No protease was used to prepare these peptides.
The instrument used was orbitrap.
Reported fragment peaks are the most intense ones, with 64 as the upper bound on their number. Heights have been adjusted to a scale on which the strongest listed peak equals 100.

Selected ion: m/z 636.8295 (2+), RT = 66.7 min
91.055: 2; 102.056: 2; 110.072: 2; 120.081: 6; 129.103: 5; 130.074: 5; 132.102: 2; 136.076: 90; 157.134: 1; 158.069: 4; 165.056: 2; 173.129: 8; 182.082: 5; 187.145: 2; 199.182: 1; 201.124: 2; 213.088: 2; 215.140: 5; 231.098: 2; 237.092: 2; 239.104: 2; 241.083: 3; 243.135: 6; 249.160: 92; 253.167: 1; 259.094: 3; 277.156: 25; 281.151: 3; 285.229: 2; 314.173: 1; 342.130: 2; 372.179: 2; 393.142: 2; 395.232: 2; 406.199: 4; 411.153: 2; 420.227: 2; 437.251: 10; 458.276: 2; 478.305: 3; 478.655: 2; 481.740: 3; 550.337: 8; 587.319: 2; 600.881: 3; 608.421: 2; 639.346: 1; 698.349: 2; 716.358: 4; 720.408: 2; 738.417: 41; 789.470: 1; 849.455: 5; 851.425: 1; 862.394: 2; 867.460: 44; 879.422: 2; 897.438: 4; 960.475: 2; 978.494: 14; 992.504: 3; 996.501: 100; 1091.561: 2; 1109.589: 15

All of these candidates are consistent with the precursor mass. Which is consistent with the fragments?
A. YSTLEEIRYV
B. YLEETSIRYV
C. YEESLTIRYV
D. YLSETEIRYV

Candidate B: YLEETSIRYV.

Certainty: high, 99%
Peaks accounted for:
102.056 imm E
136.076 imm Y
173.129 int(SI-CO)
201.124 int(SI)
213.088 int(ET-H2O)
215.140 int(LE-CO)
231.098 int(ET)
241.083 int(EE-H2O)
243.135 int(LE)
249.160 a_2
259.094 int(EE)
277.156 b_2
281.151 y_2
372.179 int(LEE)
406.199 b_3
420.227 y_3-NH3
437.251 y_3
458.276 int(TSIR)
550.337 y_4
720.408 y_6-H2O
738.417 y_6
849.455 y_7-H2O
867.460 y_7
978.494 y_8-H2O
992.504 b_8
996.501 y_8
1109.589 y_9